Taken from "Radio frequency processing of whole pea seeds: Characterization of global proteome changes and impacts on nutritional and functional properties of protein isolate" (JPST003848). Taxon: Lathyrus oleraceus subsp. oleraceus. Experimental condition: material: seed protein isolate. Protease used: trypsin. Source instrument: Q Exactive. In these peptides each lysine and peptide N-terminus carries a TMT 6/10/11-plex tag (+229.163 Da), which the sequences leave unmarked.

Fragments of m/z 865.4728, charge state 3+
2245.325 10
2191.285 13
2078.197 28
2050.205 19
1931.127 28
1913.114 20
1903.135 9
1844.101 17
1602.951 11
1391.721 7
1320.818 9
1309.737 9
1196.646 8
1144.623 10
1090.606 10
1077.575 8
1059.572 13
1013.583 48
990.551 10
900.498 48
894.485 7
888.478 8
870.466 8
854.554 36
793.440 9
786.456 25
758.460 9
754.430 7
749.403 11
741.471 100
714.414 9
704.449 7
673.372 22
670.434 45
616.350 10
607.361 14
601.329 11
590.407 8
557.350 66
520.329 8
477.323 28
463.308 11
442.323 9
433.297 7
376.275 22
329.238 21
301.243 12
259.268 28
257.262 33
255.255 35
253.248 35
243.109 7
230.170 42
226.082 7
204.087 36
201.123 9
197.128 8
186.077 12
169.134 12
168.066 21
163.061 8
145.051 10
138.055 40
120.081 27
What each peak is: 376.28 -> y1, 433.30 -> y2, 520.33 -> y3, 607.36 -> y4, 793.44 -> y5, 894.49 -> y6, 1090.61 -> y8, 601.33 -> b4, 714.41 -> b5, 888.48 -> b7, 1391.72 -> b11, 870.47 -> b7-H2O, 120.08 -> imm. F, 230.17 -> tag ion
Matches:
1) AWGGISSLQFDLPVTWSSGK (confidence 0.90)
Mods: only the fixed ones; Calculated mass: 2593.3946 Da; Bond coverage: 11 of 19; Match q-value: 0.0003; Protein: allantoinase (KIW84_015483, A0A9D5H0T8); Precursor neutral mass: 2593.397 Da